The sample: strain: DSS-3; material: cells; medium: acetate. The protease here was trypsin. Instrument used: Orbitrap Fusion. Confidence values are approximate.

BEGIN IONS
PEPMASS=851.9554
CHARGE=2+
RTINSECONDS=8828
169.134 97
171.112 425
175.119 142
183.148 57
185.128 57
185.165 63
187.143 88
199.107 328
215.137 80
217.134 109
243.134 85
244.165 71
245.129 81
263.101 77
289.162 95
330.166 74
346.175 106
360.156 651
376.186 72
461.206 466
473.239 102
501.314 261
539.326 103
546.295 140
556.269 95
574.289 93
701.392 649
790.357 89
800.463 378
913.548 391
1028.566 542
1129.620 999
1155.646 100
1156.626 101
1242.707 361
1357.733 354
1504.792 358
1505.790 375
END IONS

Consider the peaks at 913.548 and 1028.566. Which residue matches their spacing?
For a gap of 115.018, the match is aspartate (D), with residue mass 115.027.

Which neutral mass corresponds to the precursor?
1701.896 Da, the result of (m/z minus 1.00728) times 2.

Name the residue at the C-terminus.
That is arginine (R).

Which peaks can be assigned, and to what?
y1: 175.119
y2: 289.162
y4: 501.314
y6: 701.392
y7: 800.463
y8: 913.548
y9: 1028.566
y10: 1129.620
y11: 1242.707
y12: 1357.733
y13: 1504.792
b2: 199.107
b3: 346.175
b4: 461.206
b5: 574.289
b7: 790.357
b5-H2O: 556.269
a2: 171.112
a5: 546.295
internal-LT-CO: 187.143
internal-LT: 215.137
internal-PF-CO: 217.134
internal-EL: 243.134
internal-PF: 245.129
internal-FD: 263.101
internal-DLT: 330.166
internal-PFD: 360.156
internal-FDL: 376.186
internal-PFDL: 473.239
y13 iso1: 1505.790

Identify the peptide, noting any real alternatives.
TPFDLTDLVAELVNR - 0.99

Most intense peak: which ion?
That's y10 at m/z 1129.620, in other words the last 10 residues (TDLVAELVNR), charge 1+.